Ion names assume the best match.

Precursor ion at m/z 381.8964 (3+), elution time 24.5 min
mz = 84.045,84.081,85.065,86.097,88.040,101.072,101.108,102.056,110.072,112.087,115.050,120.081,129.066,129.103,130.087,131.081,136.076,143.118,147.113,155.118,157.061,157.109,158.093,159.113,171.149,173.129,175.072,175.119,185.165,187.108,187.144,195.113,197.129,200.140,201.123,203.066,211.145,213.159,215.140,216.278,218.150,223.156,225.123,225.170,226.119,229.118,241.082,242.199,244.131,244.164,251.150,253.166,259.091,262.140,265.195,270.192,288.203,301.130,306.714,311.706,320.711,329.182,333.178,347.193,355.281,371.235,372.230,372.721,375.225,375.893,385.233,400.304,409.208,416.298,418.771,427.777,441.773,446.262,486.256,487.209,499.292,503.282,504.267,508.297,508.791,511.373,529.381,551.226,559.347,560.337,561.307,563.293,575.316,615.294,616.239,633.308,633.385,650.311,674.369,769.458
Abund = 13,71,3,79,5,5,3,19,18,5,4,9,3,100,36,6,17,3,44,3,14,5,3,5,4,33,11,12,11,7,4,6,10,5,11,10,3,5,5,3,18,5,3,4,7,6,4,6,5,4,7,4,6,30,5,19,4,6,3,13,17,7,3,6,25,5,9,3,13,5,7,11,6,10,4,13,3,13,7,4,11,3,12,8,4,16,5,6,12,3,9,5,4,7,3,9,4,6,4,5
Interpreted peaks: 147.113 y1 +K, 262.140 y2 +D, 375.225 y3 +I, 504.267 y4 +E, 633.308 y5 +E, 270.192 b2 +RL, 511.373 b4 +LK, 320.711 b5++ +E, 769.458 b6 +E, 385.233 b6++, 441.773 b7++ +I, 499.292 b8++ +D, 129.103 y1-H2O, 130.087 y1-NH3, 244.131 y2-H2O, 486.256 y4-H2O, 615.294 y5-H2O, 253.166 b2-NH3, 311.706 b5-H2O++, 242.199 a2, 355.281 a3, 375.893 parent-H2O+++, 84.045 E-H2O immonium, 84.081 K-NH3 immonium, 86.097 L/I immonium, 88.040 D immonium, 101.108 K immonium, 102.056 E immonium, 112.087 R-NH3 immonium
First choice: RLLKEEIDK, probability 99%
Calculated mass: 1142.6659 Da
Intensity explained: 55%
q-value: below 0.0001
Taxon: Ectocarpus siliculosus
Precursor neutral mass: 1142.667 Da
Residues the ladder does not order: R1-L2, L3-K4

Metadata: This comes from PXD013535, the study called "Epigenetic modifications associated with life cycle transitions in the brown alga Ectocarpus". This sample is of Ectocarpus siliculosus origin. The sample: strain: Ec32; material: histones from isolated nuclei; extract: acid-extracted histones, SDS-PAGE gel band, protease digest. The enzyme used for digestion was trypsin. The instrument in this experiment was Q Exactive HF-X; ions were fragmented by HCD.